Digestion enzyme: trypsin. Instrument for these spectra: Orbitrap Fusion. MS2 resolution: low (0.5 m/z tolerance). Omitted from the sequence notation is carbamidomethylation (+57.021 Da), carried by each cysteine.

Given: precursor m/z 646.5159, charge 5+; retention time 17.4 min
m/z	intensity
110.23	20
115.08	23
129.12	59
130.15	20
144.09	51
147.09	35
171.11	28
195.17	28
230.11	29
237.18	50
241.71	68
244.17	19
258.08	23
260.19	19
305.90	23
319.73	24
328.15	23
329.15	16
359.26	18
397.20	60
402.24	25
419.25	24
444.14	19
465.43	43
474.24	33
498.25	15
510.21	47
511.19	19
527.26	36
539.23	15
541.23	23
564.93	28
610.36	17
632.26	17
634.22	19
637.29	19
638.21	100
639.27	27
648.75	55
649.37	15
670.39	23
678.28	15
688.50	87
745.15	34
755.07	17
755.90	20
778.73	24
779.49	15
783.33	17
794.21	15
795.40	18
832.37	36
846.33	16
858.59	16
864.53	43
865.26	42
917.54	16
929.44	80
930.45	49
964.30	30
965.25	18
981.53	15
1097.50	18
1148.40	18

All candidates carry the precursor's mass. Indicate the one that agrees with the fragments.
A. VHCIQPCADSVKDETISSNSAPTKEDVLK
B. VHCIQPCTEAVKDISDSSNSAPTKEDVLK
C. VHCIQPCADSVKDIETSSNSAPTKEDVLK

(A)
Counting the matched b and y ions gives 25 for A, 22 for B and 23 for C.

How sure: 99%
Marked peaks: 147.09 (y1) | 260.19 (y2) | 359.26 (y3) | 474.24 (y4) | 832.37 (y7) | 929.44 (y8) | 465.43 (y8++) | 688.50 (y13++) | 745.15 (y14++) | 795.40 (y15++) | 917.54 (y17++) | 981.53 (y18++) | 864.53 (y24+++) | 237.18 (b2) | 397.20 (b3) | 510.21 (b4) | 638.21 (b5) | 319.73 (b5++) | 541.23 (b9++) | 634.22 (b11++) | 755.90 (b13++) | 129.12 (y1-H2O) | 511.19 (b4 isotope) | 639.27 (b5 isotope) | 930.45 (y8 isotope)